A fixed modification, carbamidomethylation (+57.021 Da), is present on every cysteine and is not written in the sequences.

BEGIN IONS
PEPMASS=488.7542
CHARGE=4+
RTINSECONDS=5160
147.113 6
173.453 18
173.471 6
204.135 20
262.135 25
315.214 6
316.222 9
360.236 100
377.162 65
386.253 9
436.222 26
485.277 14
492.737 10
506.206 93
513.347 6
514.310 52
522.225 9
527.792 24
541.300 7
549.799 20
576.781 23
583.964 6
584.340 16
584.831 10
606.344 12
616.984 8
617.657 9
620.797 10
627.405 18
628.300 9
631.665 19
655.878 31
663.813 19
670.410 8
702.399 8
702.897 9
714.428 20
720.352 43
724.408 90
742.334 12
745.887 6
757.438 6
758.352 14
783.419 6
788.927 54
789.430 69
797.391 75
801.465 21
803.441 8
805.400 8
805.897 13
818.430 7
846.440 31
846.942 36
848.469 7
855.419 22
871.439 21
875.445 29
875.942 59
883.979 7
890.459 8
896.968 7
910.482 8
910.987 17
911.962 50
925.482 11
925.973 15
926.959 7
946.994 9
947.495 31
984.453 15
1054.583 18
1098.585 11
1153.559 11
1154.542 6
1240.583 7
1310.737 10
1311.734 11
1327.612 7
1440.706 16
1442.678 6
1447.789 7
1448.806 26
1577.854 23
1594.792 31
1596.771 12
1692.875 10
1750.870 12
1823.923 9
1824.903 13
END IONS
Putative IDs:
1. SVRGPLSSAPEIVHEDMK [99%]
PTMs: none; Elemental formula: C83H138N24O28S; Error: +2.2 ppm; Explained intensity: 70%; Bonds covered: 15 of 17; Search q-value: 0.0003; Protein's organism: Mus musculus
Matched peaks: 147.11 y1; 522.23 y4; 758.35 y6; 871.44 y7; 262.14 z2; 377.16 z3; 506.21 z4; 742.33 z6; 855.42 z7; 984.45 z8; 492.74 z8^2; 576.78 z10^2; 663.81 z12^2; 720.35 z13^2; 797.39 z15^2; 875.45 z16^2; 583.96 z16^3; 616.98 z17^3; 204.14 c2; 360.24 c3; 514.31 c5; 714.43 c7; 801.47 c8; 485.28 c10^2; 1098.59 c11; 549.80 c11^2; 606.34 c12^2; 1310.74 c13; 655.88 c13^2; 1447.79 c14; 724.41 c14^2; 788.93 c15^2; 846.44 c16^2; 911.96 c17^2; 1153.56 z10+H; 1240.58 z11+H; 1440.71 z13+H; 1594.79 z15+H; 789.43 c15^2 M+1; 846.94 c16^2 M+1; 875.94 z16^2 M+1; 1311.73 c13 M+1

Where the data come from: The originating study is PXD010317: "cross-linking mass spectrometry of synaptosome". Sample from Mus musculus. Experimental condition: run type: fraction series; strain: C57BL/6; material: cerebellum; extract: synaptosome fraction; treatment: DSSO cross-linking; fraction: SCX fraction 18. The digesting enzyme was trypsin. Instrument: LTQ Orbitrap Elite (fragmentation by ETD).